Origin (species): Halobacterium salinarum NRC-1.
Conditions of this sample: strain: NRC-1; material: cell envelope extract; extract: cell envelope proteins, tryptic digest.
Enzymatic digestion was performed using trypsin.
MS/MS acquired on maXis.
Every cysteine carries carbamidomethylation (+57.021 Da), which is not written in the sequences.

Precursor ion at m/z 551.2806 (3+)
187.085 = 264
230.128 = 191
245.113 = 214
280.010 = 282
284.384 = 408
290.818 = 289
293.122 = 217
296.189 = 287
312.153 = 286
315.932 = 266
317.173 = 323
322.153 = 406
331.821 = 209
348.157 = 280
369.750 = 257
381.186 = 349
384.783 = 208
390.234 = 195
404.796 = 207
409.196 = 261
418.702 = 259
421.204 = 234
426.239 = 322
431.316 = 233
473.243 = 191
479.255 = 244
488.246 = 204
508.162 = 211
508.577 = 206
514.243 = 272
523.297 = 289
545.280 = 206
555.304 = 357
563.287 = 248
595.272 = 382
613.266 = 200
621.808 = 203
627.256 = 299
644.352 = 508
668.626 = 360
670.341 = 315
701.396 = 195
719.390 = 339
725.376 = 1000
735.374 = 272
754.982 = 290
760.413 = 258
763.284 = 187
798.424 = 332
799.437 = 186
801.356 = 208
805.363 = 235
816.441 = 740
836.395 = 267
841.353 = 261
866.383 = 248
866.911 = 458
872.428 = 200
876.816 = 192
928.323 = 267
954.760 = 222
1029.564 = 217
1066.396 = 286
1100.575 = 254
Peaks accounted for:
  245.113 y2-NH3
  348.157 b3-H2O
  390.234 y3
  545.280 prec-H2O+++
  670.341 PESLKD internal
  701.396 y6-H2O
  719.390 y6
  725.376 y12++
  798.424 y7-H2O
  816.441 y7
  836.395 b7
  1029.564 y9
  1100.575 y10
Candidates:
- TTYWANVPESLKDK, 90%
Calculated monoisotopic mass: 1650.8253 Da
Intensity explained: 25%
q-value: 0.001
Measured neutral mass: 1650.820 Da
Order not fixed by the main ion series: Y3-W4, N6-V7, E9-L11, K12-K14